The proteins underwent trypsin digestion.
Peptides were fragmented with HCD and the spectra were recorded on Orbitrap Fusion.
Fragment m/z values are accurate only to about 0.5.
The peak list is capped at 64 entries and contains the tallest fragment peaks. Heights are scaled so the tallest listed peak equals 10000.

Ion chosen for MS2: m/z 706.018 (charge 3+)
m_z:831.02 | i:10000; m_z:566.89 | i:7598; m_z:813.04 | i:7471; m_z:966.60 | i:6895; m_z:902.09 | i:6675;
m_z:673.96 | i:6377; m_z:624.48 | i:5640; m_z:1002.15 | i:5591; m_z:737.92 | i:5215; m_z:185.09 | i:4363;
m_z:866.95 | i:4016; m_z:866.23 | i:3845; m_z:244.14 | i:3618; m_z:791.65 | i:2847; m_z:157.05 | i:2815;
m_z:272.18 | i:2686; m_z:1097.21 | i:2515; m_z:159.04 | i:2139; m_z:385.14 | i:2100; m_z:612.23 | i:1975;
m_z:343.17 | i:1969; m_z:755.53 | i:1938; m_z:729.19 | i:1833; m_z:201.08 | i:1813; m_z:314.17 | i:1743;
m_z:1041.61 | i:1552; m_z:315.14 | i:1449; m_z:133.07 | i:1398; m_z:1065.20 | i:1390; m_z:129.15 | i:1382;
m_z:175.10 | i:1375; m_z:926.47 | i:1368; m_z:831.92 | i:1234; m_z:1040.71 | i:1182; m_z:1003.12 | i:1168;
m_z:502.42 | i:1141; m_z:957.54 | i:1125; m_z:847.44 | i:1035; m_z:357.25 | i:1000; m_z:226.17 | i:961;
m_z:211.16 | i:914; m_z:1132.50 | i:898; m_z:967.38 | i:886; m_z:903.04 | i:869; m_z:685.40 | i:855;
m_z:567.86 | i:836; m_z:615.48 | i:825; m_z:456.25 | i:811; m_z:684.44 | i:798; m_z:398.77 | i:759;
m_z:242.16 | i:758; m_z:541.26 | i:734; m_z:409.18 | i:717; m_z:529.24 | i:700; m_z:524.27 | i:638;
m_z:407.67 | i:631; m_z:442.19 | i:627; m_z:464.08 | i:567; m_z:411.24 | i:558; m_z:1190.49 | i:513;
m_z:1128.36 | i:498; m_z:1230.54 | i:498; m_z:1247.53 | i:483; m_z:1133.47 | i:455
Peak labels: 831.02 [y14++]; 566.89 [y10++]; 966.60 [y17++]; 902.09 [y16++]; 673.96 [y12++]; 624.48 [y11++]; 1002.15 [y18++]; 737.92 [y13++]; 185.09 [b2+]; 866.23 [y15++]; 157.05 [a2+ or y1-H2O+]; 159.04 [imm W]; 385.14 [b4+]; 314.17 [b3+]; 175.10 [y1+]; 502.42 [y9++]; 957.54 [y17-H2O++]; 357.25 [a4+]; 1132.50 [y10+]; 615.48 [y11-H2O++]; 456.25 [b5+]; 442.19 [y4-NH3+]; 1230.54 [y11-NH3+]; 1247.53 [y11+]; 1133.47 [y10+ isotope]
Assignment: IAEAAWQVN(+0.98)ESTENIGARR
Match confidence: medium
Competing matches: IAEAAWQVNESTEN(+0.98)IGARR (very low)
Localization is not certain.
Precursor neutral mass: 2115.032 Da